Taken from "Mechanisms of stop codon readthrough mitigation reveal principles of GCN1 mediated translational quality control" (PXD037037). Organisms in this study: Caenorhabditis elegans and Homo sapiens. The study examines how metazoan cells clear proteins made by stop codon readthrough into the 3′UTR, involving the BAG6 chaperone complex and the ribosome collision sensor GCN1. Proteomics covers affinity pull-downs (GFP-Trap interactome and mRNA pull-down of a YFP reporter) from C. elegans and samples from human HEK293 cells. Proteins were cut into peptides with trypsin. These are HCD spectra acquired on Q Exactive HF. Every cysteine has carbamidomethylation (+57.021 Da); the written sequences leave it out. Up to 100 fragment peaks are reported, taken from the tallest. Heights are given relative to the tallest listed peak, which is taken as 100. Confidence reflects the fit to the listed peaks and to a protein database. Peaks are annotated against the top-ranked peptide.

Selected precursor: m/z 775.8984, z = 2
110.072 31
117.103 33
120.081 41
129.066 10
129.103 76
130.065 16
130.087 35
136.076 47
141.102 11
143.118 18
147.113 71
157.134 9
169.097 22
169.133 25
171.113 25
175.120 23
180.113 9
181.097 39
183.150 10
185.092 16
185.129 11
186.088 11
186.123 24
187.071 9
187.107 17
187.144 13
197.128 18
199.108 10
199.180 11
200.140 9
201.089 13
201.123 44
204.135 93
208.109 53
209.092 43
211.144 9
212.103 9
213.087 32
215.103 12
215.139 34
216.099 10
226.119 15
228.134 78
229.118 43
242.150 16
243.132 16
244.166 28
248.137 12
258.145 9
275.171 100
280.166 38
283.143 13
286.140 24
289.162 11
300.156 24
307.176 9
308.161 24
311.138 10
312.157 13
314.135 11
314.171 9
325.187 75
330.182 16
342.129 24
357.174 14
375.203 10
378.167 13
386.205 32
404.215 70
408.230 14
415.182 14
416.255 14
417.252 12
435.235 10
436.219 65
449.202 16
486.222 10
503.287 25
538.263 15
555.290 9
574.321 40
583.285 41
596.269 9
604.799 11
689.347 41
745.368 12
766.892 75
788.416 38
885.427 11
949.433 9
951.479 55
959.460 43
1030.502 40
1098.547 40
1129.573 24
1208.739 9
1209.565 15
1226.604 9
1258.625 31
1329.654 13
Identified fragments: imm. F (120.081) | internal AG (129.066) | y1-H2O (129.103) | y1-NH3 (130.087) | imm. Y (136.076) | internal AV-CO (143.118) | y1 (147.113) | internal PV-CO (169.133) | internal AV (171.113) | y2-H2O (186.123) | internal DA (187.071) | y2-NH3 (187.107) | internal PV (197.128) | internal VQ-CO (200.140) | internal EA (201.089) | internal VE-CO (201.123) | y2 (204.135) | b2-H2O (208.109) | b2-NH3 (209.092) | internal VD (215.103) | b2 (226.119) | internal VQ (228.134) | internal VE (229.118) | y3-NH3 (258.145) | y3 (275.171) | internal FY-CO (283.143) | internal VDA (286.140) | internal AVE (300.156) | b3-H2O (307.176) | b3-NH3 (308.161) | internal FY (311.138) | b3 (325.187) | internal VQF (375.203) | internal YVD (378.167) | y4-H2O (386.205) | y4 (404.215) | internal DAVE (415.182) | b4-H2O (435.235) | b4-NH3 (436.219) | internal YVDA (449.202) | y5 (503.287) | internal VQFY (538.263) | y6 (574.321) | b5-NH3 (583.285) | y11-H2O++ (604.799) | y7 (689.347) | b6-H2O (745.368) | prec-H2O++ (766.892) | y8 (788.416) | y9 (951.479) | b8-H2O (959.460) | b9-H2O (1030.502) | y10 (1098.547) | b10-H2O (1129.573) | y11 (1226.604) | b12-H2O (1329.654)
ID: QPVQFYVDAVEAGK
ID confidence: secure
Modified residues: none
Calculated mass: 1549.7777 Da
Error: +3.0 ppm
Explained intensity: 72%
Cleavages seen: 12 of 13
Protein's organism: Caenorhabditis elegans
Measured neutral mass: 1549.782 Da
Residues whose order the peaks leave open: Q1-P2